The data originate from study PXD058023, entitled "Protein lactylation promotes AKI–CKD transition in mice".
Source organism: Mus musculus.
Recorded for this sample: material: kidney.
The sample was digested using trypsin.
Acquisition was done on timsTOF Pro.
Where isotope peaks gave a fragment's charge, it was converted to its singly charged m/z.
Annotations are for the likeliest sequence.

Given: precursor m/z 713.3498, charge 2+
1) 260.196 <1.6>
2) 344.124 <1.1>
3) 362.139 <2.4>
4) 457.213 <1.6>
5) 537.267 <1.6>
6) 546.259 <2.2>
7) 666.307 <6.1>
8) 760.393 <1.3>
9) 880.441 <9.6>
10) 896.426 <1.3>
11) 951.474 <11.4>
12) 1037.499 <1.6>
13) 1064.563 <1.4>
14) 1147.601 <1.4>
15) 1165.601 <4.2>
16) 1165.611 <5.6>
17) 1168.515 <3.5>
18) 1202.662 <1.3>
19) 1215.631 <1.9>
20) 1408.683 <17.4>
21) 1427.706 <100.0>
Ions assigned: 537.267 is y4, 666.307 is y5 +E, 880.441 is y6 +K[+86.0368], 951.474 is y7 +A, 1064.563 is y8 +L, 1165.611 is y9 +T, 362.139 is b3 +MET, 546.259 is b5 +LA, 760.393 is b6 +K[+86.0368], 1147.601 is y9-H2O, 344.124 is b3-H2O, 457.213 is b4-H2O
Ranking:
#1 METLAK[+86.0368]EFQDK | 90%
Error: -0.5 ppm | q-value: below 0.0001 | Taxon: Mus musculus